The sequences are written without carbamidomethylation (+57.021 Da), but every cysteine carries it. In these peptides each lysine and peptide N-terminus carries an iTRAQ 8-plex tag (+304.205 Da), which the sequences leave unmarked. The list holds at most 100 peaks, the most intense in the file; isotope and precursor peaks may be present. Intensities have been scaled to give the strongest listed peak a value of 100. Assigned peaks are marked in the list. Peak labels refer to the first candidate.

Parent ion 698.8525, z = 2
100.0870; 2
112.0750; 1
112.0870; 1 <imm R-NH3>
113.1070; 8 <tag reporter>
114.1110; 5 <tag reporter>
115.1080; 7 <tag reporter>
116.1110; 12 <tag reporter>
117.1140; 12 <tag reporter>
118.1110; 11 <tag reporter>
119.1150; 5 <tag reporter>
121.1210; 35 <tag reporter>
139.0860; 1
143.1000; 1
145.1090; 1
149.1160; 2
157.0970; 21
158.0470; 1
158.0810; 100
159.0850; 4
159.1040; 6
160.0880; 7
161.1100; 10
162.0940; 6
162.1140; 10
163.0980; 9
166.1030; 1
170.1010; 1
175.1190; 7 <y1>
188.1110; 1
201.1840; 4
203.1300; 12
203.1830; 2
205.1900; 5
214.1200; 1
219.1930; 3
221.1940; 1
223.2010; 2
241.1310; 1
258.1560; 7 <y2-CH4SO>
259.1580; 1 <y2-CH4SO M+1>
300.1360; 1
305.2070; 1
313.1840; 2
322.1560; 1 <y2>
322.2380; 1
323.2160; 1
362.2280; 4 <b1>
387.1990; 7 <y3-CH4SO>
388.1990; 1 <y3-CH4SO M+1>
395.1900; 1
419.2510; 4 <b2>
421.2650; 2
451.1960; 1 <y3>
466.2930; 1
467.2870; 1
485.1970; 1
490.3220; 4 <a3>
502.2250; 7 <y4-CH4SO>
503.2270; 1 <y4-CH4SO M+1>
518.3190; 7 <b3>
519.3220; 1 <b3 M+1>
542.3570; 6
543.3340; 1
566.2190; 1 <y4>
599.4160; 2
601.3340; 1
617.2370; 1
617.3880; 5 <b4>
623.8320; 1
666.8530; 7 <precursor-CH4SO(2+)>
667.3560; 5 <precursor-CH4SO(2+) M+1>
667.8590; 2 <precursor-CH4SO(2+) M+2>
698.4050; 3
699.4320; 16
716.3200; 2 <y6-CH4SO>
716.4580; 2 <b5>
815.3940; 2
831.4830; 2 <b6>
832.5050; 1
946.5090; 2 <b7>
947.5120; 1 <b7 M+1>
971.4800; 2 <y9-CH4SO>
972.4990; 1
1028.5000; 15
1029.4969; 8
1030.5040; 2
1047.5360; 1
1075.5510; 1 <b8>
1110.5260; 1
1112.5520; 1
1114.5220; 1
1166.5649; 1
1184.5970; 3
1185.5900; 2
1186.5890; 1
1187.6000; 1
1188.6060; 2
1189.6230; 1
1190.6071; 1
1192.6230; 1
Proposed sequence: GGVVVDDQ[Deamidated]M[Oxidation]R - 0.90
Calculated monoisotopic mass: 1395.6971 Da
Precursor error: -4.7 ppm
Matched intensity: 37%
Backbone bonds with an ion: 9 of 9
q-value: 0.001
Source protein: Pyridine nucleotide-disulfide oxidoreductase domain-containing protein 1 (PTTT1_LOCUS9729, A0A8J9TG59)
Precursor neutral mass: 1395.690 Da
Order not shown by the fragments: none

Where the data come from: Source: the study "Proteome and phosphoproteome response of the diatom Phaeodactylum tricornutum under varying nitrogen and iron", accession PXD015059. Taxonomy: Phaeodactylum tricornutum. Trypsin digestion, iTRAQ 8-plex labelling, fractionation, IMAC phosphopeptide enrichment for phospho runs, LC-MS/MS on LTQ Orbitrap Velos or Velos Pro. Experimental condition: material: cells. Peptides were produced with trypsin as the protease. The spectra were recorded on LTQ Orbitrap Velos.